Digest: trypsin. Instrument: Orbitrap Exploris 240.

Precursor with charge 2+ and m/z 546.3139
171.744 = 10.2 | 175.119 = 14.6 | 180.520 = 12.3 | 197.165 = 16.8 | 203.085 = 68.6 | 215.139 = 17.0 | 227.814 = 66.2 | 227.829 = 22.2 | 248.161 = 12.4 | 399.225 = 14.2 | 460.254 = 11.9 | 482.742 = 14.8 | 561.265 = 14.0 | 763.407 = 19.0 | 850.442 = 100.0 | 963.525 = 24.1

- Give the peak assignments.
  175.119 y1; 460.254 y4; 763.407 y7; 850.442 y8; 963.525 y9

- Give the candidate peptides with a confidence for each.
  {"KISFGVGVER": "99%"}

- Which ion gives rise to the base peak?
  At m/z 850.442 the ion is y8, which denotes the last 8 residues (SFGVGVER), charge 1+.

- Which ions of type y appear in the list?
  y1, y4, y7, y8 and y9.

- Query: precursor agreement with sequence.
  Computed m/z 546.3140, giving -0.2 ppm error.